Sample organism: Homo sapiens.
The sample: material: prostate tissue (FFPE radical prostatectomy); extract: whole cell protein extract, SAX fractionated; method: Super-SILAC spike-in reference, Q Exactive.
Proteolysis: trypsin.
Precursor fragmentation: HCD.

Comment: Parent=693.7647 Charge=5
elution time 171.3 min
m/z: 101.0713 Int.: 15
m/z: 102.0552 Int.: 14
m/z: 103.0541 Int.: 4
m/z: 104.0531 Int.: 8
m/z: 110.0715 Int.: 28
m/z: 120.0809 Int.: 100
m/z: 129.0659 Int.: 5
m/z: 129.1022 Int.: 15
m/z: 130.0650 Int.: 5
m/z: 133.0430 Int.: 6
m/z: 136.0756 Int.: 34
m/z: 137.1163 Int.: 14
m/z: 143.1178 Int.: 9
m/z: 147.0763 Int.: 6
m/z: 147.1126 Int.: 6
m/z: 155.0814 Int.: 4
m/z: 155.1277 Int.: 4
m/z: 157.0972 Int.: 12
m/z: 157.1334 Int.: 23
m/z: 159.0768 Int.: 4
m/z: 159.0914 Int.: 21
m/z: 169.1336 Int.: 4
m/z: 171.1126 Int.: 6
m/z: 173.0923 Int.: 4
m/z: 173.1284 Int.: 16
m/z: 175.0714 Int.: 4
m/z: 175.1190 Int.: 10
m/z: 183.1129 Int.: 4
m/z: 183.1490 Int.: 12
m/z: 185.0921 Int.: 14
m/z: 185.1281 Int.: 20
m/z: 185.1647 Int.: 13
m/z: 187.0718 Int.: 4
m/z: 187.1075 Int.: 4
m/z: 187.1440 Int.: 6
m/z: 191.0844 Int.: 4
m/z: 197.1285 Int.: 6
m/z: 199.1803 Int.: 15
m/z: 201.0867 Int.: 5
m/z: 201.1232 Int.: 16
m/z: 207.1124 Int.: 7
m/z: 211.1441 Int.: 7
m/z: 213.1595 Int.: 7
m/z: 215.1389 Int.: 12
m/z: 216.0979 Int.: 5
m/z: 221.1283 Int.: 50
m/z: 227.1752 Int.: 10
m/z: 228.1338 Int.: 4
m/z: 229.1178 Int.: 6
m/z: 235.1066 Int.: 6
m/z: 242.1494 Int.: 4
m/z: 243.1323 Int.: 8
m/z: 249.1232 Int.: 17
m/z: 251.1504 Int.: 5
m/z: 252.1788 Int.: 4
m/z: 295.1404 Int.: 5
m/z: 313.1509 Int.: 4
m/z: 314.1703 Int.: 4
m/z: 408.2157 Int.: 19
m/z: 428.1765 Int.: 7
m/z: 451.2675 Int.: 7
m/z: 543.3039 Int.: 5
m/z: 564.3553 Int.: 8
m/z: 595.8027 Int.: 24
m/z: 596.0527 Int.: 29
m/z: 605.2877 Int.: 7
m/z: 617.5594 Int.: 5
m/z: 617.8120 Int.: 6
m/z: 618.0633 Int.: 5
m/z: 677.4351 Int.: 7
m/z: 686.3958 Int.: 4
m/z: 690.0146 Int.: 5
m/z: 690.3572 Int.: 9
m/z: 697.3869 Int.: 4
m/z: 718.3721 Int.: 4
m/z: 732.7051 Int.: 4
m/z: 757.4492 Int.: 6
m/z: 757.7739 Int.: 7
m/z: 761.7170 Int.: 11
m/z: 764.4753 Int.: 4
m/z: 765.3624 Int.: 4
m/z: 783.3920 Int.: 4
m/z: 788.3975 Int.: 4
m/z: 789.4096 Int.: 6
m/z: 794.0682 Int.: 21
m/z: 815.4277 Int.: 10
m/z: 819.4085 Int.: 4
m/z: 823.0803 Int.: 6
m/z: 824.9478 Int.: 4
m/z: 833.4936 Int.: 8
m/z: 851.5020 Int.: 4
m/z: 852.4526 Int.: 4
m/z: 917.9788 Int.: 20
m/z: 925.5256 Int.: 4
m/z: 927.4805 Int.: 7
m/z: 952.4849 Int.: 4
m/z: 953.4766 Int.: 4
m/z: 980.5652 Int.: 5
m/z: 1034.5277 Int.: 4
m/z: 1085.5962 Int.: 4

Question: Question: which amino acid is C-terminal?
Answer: That is arginine (R).

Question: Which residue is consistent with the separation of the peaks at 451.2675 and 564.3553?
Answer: Here the gap is 113.0878, a match for leucine or isoleucine (L/I) with its residue mass of 113.0841.

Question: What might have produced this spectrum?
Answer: SLLHLLSSFSPSQDVYLGRPSLDHPIEATER, 99%

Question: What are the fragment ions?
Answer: imm(Q) (101.0713), imm(E) (102.0552), imm(H) (110.0715), imm(F) (120.0809), imm(Y) (136.0756), a2 (173.1284), y1 (175.1190), b2-H2O (183.1129), b2 (201.1232), internal-PSQ-H2O (295.1404), internal-PSQ (313.1509), internal-IEA (314.1703), y7++ (408.2157), internal-PSQD (428.1765), b4 (451.2675), b10++ (543.3039), b5 (564.3553), y5 (605.2877), b6 (677.4351), y18+++ (690.0146), precursor-NH3^5 (690.3572), y6 (718.3721), y19+++ (732.7051), y20+++ (761.7170), b7 (764.4753), y14++ (789.4096), y21+++ (794.0682), y7 (815.4277), y22+++ (823.0803), b8-H2O (833.4936), b8 (851.5020), y16++ (927.4805), y8 (952.4849), b9-H2O (980.5652), y18++ (1034.5277), b10 (1085.5962)

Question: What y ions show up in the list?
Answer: y1, y5, y6, y7, y8, y14, y16, y18, y19, y20, y21 and y22.